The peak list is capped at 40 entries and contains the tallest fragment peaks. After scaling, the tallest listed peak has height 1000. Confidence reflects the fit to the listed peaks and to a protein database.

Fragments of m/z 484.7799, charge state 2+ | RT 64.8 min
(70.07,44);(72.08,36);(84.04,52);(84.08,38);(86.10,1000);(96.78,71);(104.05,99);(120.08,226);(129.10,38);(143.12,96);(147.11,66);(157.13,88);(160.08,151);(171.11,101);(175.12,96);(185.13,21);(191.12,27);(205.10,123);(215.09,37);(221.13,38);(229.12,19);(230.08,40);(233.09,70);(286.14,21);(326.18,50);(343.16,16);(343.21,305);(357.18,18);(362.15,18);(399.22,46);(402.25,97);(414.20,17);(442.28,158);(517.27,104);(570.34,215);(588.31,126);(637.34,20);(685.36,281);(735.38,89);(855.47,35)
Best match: LGIDQVPAR, probability 99%
Mods: none | Molecular formula: C42H73N13O13 | Theoretical neutral mass: 967.5451 Da | Precursor error: +0.2 ppm | Share of listed intensity explained: 62% | Backbone bonds with an ion: 7 of 8 | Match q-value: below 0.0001
Annotation:
175.12: y1 +R
343.21: y3 +PA
442.28: y4 +V
570.34: y5 +Q
685.36: y6 +D
855.47: y8 +GI
171.11: b2 +LG
399.22: b4 +ID
326.18: y3-NH3
143.12: a2
229.12: internal ID
286.14: internal GID
357.18: internal IDQ
414.20: internal GIDQ
70.07: Imm-P
72.08: Imm-V
84.04: Imm-Q-NH3
86.10: Imm-L/I

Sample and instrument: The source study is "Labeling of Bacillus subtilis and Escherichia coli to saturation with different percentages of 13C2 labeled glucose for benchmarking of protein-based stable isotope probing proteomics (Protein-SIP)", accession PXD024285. Species in the dataset: Escherichia coli and Bacillus subtilis subsp. subtilis 6051-HGW. Sample details: strain: K12; material: cells; medium: M9 minimal medium with glucose; treatment: glucose-2-13C labeling; dose: 0% 13C2 glucose (natural abundance). The digesting enzyme was trypsin. Recorded with HCD fragmentation (instrument: Q Exactive Plus).